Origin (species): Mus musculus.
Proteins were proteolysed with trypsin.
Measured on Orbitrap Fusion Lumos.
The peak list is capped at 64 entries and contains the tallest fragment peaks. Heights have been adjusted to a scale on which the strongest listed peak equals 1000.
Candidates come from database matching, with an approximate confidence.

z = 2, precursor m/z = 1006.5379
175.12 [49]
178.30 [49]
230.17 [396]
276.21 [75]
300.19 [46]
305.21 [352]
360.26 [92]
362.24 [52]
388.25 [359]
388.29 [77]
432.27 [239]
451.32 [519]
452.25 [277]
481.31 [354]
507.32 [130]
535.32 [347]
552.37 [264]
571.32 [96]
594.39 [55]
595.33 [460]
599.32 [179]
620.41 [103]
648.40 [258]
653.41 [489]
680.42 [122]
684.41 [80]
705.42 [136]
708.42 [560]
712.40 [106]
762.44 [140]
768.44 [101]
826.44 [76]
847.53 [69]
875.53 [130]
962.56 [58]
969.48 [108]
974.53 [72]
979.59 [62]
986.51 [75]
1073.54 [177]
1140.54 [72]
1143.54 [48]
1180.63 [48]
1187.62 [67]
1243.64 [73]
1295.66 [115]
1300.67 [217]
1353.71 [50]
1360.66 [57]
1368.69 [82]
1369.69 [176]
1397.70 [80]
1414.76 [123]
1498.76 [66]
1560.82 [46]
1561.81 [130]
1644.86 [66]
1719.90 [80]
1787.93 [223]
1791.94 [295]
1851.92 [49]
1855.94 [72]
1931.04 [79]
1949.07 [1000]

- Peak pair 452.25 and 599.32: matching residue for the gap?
  The residue matching the gap of 147.07 is phenylalanine (F), residue mass 147.07.

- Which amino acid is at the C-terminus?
  Lysine, i.e. K.

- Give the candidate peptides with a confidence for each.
  * [+304.2071]-M[+15.9949]FIGGLSW[+31.9898]DTTK[+304.2071] (90%)

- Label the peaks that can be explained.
  intact tag 305.21, y1+ 451.32, b1+ 452.25, b2-CH4SO+ 535.32, y2+ 552.37, a2+ 571.32, b2+ 599.32, b3-CH4SO+ 648.40, y3+ 653.41, a3+ 684.41, b4-CH4SO+ 705.42, b3+ 712.40, b5-CH4SO+ 762.44, y4+ 768.44, b5+ 826.44, b6-CH4SO+ 875.53, b7-CH4SO+ 962.56, y5-NH3+ 969.48, prec-CH4SO++ 974.53, y5+ 986.51, y6+ 1073.54, b8-CH4SO+ 1180.63, y8+ 1243.64, b9-CH4SO+ 1295.66, y9+ 1300.67, y11+ 1560.82

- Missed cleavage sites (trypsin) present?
  No missed cleavages.